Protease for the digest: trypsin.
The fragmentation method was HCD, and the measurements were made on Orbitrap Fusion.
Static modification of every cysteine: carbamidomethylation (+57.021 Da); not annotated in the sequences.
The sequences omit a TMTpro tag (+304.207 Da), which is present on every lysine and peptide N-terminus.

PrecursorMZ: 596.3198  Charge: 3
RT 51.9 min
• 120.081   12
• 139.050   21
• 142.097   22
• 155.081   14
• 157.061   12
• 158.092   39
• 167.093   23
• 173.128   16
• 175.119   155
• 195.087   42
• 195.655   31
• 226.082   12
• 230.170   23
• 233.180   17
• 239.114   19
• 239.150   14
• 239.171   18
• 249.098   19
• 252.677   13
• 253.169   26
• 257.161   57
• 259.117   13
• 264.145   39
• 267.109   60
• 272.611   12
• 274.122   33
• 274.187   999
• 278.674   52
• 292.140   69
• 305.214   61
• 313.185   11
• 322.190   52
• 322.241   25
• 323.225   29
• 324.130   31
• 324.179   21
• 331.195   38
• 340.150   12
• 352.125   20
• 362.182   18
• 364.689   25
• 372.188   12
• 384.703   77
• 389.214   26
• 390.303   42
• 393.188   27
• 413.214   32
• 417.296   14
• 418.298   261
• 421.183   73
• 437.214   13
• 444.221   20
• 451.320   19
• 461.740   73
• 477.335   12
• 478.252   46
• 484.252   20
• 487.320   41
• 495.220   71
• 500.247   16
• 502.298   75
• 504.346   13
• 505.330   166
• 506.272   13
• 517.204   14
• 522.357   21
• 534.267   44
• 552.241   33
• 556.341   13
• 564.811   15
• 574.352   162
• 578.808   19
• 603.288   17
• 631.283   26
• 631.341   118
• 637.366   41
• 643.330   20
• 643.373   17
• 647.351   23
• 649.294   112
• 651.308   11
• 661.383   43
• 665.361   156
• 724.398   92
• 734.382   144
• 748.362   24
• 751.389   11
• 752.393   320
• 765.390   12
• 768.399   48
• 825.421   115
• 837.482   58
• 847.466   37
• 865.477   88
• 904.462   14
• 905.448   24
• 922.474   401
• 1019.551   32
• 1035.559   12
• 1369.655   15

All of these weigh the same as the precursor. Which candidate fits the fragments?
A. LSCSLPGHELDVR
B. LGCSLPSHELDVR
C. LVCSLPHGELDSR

Candidate A: LSCSLPGHELDVR. Tally of matched b and y ions: 21 for A, 12 for B and 3 for C.

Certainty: 99%
Ion assignments: 155.081 int PG, 158.092 y1-NH3, 167.093 int GH-CO, 175.119 y1, 195.087 int GH, 239.114 int HE-CO, 249.098 int HE-H2O, 257.161 y2-NH3, 267.109 int HE, 274.187 y2, 292.140 int PGH, 305.214 cleaved tag, 324.130 int GHE, 372.188 y3-NH3, 384.703 y6 2+, 389.214 y3, 390.303 a1, 413.214 y7 2+, 418.298 b1, 421.183 int PGHE, 437.214 int GHEL, 461.740 y8 2+, 477.335 a2, 487.320 b2-H2O, 495.220 int HELD, 502.298 y4, 505.330 b2, 534.267 int PGHEL, 578.808 b8 2+, 631.341 y5, 637.366 a3, 643.330 b9 2+, 647.351 b3-H2O, 649.294 int PGHELD, 665.361 b3, 724.398 a4, 734.382 b4-H2O, 752.393 b4, 768.399 y6, 825.421 y7, 837.482 a5, 847.466 b5-H2O, 865.477 b5, 904.462 y8-H2O, 905.448 y8-NH3, 922.474 y8, 1019.551 b7, 1035.559 y9, 1369.655 y12